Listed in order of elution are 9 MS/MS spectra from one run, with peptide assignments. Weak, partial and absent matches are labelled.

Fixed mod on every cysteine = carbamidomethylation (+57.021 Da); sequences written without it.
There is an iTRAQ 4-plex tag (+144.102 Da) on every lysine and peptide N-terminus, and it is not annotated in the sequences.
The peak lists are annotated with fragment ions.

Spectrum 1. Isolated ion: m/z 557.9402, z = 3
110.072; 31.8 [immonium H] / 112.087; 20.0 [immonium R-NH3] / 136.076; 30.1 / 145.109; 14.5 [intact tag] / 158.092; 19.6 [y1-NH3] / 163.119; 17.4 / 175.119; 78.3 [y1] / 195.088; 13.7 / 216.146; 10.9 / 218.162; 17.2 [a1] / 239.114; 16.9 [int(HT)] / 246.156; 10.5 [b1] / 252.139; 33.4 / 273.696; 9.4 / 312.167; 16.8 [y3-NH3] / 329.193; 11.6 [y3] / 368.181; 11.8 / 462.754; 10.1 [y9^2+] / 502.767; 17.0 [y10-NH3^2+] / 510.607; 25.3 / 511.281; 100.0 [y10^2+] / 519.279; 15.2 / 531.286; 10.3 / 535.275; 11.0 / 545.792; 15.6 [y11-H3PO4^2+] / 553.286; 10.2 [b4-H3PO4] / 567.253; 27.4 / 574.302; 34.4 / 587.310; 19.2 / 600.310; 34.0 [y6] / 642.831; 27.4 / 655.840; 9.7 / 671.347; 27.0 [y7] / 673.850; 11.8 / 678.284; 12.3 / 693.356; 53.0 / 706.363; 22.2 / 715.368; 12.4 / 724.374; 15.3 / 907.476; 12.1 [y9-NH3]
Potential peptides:
1. THTS(ph)PPRAPSSPGR, probability 0.95

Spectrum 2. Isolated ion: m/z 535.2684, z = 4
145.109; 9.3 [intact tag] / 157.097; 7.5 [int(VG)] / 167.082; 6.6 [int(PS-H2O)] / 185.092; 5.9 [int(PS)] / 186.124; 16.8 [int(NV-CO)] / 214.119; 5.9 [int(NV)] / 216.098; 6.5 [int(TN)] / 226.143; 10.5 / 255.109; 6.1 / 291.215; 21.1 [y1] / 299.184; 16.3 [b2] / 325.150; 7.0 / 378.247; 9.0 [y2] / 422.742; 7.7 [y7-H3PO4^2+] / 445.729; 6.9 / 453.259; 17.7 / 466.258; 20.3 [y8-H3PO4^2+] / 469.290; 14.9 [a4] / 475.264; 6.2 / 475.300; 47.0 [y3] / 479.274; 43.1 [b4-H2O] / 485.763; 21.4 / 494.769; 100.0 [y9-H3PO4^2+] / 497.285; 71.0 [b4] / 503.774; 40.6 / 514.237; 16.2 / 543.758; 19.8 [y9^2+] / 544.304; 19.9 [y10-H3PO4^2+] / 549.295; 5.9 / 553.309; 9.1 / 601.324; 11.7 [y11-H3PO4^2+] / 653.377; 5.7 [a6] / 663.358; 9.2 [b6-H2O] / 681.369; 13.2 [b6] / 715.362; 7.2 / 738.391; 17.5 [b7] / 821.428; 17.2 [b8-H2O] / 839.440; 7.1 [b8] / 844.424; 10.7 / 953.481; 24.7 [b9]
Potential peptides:
1. PGPTPSGTNVGSSGRS(ph)PSK, probability 0.80
2. PGPTPSGTNVGSS(ph)GRSPSK, probability 0.15
The fragments leave the site open.

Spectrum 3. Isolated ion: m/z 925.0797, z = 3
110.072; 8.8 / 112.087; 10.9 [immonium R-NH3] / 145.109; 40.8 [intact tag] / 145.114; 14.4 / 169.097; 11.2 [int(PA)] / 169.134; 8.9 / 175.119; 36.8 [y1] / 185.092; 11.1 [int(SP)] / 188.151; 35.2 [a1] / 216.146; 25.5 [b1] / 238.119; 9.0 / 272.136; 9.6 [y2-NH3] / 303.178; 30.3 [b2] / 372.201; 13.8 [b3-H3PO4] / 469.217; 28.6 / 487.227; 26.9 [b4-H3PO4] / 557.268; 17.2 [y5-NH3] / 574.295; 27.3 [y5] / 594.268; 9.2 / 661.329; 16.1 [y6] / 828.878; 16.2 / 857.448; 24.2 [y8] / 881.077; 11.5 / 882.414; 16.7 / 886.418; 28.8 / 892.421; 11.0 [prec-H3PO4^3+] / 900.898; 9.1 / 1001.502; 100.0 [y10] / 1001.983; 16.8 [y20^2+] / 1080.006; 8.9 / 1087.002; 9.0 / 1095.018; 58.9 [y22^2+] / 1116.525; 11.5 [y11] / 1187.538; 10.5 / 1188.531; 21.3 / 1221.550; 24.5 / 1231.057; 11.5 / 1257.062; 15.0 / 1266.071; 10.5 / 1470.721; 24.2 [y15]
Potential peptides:
1. ASS(ph)DGEGTMSRPASVDGSPVSPSTNR, probability 0.85

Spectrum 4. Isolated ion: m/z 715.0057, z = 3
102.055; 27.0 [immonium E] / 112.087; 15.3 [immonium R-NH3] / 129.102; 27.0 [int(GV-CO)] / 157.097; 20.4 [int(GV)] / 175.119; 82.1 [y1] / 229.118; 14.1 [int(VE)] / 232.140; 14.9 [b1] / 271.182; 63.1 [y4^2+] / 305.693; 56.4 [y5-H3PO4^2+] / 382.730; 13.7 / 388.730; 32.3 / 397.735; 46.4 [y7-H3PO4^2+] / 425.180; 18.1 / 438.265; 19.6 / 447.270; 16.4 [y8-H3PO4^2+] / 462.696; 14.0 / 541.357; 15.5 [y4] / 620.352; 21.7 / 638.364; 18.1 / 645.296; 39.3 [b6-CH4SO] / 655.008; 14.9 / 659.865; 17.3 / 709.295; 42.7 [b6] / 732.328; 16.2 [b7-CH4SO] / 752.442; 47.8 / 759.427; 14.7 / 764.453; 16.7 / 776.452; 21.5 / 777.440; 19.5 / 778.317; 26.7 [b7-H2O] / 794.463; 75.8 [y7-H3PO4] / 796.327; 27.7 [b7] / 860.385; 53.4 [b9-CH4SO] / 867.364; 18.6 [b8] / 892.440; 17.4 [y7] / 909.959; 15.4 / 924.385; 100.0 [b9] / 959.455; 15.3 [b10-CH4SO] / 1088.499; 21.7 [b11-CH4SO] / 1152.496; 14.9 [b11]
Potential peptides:
1. SM(ox)GTGDSAGVEVPSS(ph)PLRR, probability 0.95

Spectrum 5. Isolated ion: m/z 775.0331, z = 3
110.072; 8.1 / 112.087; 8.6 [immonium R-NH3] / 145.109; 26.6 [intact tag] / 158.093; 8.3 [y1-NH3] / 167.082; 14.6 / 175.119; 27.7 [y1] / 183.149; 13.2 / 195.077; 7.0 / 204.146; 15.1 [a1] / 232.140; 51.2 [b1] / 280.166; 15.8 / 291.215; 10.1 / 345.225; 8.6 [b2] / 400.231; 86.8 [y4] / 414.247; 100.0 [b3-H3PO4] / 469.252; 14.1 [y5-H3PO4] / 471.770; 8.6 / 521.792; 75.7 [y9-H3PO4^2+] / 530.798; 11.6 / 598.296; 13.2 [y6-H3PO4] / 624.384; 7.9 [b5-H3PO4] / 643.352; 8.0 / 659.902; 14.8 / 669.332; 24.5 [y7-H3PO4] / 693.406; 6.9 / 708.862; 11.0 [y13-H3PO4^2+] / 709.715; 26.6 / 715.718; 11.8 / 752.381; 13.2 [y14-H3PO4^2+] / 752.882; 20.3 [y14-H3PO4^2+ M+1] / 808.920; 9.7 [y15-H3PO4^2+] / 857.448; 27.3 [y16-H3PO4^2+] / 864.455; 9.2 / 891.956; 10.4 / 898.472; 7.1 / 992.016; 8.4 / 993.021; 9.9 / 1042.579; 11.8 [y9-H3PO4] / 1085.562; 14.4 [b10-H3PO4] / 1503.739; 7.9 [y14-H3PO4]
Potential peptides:
1. SLS(ph)PLSGTTDTKAES(ph)PAGR, probability 0.98

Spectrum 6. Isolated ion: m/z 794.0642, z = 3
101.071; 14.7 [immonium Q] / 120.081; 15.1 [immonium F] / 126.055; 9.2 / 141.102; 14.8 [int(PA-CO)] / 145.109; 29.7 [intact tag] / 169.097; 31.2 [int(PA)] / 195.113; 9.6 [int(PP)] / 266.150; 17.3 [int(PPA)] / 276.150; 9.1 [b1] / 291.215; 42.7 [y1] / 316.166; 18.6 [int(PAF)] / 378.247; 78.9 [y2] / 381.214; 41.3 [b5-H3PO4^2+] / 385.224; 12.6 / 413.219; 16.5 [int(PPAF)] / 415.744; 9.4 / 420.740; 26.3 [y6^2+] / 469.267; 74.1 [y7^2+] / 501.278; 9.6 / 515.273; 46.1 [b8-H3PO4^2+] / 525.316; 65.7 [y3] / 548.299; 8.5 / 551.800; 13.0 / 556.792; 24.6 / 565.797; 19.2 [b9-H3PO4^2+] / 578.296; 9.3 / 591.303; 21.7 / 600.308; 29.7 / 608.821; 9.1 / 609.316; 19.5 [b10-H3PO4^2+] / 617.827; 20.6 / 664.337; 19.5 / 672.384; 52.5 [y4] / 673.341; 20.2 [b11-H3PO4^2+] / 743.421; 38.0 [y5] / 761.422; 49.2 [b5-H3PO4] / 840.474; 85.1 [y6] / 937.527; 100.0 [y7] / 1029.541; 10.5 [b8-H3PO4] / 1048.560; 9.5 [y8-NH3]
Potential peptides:
1. MGSKS(ph)PGNTSQPPAFFSK, probability 0.90
2. MGS(ph)KSPGNTSQPPAFFSK, probability 0.05
The fragments leave the site open.

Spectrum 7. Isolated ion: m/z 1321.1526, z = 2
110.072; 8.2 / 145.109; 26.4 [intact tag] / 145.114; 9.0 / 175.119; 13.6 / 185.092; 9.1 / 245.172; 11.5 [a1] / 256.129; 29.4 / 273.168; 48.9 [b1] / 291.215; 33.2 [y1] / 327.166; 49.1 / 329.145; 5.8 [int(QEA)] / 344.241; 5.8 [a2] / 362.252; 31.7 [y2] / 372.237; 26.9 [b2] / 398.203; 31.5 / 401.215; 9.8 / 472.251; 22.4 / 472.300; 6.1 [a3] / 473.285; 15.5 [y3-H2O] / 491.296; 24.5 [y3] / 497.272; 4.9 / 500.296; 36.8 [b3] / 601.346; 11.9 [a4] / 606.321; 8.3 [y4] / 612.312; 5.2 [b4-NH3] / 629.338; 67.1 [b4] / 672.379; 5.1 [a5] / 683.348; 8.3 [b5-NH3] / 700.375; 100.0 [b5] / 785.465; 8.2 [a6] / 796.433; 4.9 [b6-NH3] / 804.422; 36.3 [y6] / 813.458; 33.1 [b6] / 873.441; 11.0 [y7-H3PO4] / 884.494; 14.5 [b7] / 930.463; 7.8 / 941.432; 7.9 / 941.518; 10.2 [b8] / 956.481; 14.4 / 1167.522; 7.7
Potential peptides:
1. QVQEAIAGISSAAQATS(ph)PTDEAK, probability 0.95

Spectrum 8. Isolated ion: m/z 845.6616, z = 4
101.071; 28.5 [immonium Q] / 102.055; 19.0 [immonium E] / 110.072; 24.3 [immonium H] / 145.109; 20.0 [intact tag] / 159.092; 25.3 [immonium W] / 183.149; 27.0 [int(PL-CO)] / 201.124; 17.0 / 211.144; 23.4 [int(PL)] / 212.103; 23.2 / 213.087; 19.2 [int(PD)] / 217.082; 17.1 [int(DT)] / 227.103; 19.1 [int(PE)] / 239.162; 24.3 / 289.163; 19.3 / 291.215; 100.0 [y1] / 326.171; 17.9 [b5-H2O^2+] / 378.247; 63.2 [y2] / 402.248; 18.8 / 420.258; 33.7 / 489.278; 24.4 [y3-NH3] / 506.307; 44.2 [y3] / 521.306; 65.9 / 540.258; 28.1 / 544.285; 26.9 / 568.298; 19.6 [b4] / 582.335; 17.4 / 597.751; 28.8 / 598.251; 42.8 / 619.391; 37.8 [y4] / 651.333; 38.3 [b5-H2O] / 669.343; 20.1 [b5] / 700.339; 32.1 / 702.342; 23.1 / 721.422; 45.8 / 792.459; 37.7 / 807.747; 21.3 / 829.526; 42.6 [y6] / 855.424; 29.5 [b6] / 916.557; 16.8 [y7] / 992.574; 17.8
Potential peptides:
1. GHTQTWPDTSS(ph)PEVMQTQVESPLLQSK, probability 0.55
2. GHTQTWPDTS(ph)SPEVMQTQVESPLLQSK, probability 0.15
3. GHTQTWPDT(ph)SSPEVMQTQVESPLLQSK, probability 0.10
The fragments leave the site open.

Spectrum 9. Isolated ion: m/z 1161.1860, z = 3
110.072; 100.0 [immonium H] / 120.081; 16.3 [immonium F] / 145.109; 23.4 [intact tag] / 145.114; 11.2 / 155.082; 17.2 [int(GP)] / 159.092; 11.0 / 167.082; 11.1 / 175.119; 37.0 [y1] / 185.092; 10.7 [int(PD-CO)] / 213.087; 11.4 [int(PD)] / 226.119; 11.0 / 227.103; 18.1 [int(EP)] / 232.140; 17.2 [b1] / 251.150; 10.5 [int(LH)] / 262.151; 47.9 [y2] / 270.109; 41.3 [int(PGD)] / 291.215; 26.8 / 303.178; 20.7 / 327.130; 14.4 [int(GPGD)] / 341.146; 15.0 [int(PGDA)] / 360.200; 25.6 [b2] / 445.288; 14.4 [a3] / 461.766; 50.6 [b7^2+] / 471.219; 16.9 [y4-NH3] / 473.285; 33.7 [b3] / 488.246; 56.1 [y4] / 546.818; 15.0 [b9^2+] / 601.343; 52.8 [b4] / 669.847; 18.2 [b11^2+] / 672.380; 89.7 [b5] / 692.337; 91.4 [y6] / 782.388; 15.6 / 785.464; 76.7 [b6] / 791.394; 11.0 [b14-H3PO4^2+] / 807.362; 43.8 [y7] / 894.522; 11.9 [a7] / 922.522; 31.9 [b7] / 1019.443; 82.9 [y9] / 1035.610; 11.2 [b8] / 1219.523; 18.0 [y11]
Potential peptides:
1. SQLQALHIGMDS(ph)SSIGSGPGDAEPDDGFPESR, probability 0.35
2. SQLQALHIGMDSSS(ph)IGSGPGDAEPDDGFPESR, probability 0.30
3. SQLQALHIGMDSS(ph)SIGSGPGDAEPDDGFPESR, probability 0.25
4. SQLQALHIGMDSSSIGS(ph)GPGDAEPDDGFPESR, probability 0.05
The fragments leave the site open.

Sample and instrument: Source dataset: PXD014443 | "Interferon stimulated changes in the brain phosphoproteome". Sample source (organism): Mus musculus. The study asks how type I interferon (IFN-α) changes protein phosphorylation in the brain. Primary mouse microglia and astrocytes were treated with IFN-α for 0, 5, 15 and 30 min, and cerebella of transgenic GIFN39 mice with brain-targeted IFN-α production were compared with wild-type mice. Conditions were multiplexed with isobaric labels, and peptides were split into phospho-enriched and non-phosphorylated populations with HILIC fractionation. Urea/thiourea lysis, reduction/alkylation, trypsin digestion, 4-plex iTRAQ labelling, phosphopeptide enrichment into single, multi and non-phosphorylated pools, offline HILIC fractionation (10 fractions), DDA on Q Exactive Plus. Conditions of this sample: material: primary astrocytes; extract: singly phosphorylated peptides; fraction: 2. Digestion: trypsin.